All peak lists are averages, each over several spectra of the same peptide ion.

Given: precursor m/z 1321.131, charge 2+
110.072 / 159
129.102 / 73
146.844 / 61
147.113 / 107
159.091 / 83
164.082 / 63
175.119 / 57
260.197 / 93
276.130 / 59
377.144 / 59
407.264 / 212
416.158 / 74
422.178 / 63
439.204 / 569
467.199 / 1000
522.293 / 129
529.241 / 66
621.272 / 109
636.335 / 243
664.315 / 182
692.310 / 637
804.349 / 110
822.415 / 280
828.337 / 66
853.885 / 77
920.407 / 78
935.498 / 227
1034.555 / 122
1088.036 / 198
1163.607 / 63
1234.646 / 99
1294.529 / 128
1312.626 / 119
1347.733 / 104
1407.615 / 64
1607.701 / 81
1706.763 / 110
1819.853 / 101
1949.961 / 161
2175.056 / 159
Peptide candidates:
* ANSGHPGAPMGMADIAEVLWNDFLK	firm
Mods: none
Formula: C117H177N31O35S2
Bond coverage: 15 of 24
Protein's organism: Escherichia coli
Order taken from the database: A1-H5, P6-G7, P9-M10, G11-D14
Peak labels:
| m/z | ion |
|---|---|
| 110.072 | immonium H |
| 129.102 | y(1)-H2O |
| 147.113 | y(1) |
| 159.091 | immonium W |
| 260.197 | y(2) |
| 377.144 | int(NDF) |
| 407.264 | y(3) |
| 416.158 | int(WND) |
| 439.204 | a(5) |
| 467.199 | b(5) |
| 522.293 | y(4) |
| 529.241 | int(LWND) |
| 621.272 | b(7) |
| 636.335 | y(5) |
| 664.315 | a(8) |
| 692.310 | b(8) |
| 804.349 | b(17)(2+) |
| 822.415 | y(6) |
| 853.885 | b(18)(2+) |
| 920.407 | b(10) |
| 935.498 | y(7) |
| 1088.036 | y(20)(2+) |
| 1163.607 | y(9) |
| 1234.646 | y(10) |
| 1294.529 | b(14) |
| 1312.626 | p-NH3(2+) |
| 1347.733 | y(11) |
| 1407.615 | b(15) |
| 1607.701 | b(17) |
| 1706.763 | b(18) |
| 1819.853 | b(19) |
| 1949.961 | y(17) |
| 2175.056 | y(20) |

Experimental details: The sample was obtained from Escherichia coli. Spectra were acquired by HCD fragmentation.